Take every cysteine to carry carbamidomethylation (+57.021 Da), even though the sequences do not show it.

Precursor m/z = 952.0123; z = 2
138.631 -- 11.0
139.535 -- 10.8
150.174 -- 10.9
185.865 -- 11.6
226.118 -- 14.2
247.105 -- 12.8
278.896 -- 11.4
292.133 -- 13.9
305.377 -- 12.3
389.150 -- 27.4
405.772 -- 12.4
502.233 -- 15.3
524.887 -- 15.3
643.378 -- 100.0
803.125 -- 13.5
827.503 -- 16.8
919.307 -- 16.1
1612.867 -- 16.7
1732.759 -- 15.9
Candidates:
- QYNLVDETIALPQISAK (0.60)
- none of these (0.40)
Fragment ions:
138.631 -- 11.0 = none
139.535 -- 10.8 = none
150.174 -- 10.9 = none
185.865 -- 11.6 = none
226.118 -- 14.2 = int PQ
247.105 -- 12.8 = none
278.896 -- 11.4 = none
292.133 -- 13.9 = b2
305.377 -- 12.3 = none
389.150 -- 27.4 = b3-NH3
405.772 -- 12.4 = none
502.233 -- 15.3 = b4-NH3
524.887 -- 15.3 = none
643.378 -- 100.0 = y6
803.125 -- 13.5 = none
827.503 -- 16.8 = y8
919.307 -- 16.1 = none
1612.867 -- 16.7 = none
1732.759 -- 15.9 = none

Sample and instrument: The study's record names Spodoptera frugiperda and Trichoplusia ni. Sample details: strain: High Five; material: cells; extract: tryptic peptides, high pH reversed-phase prefractionated; method: MaxQuant Andromeda peak list, HCD FTMS. The sample was digested using trypsin. Peaks come from MaxQuant's processed lists, in which most multiply charged fragments are given as 1+.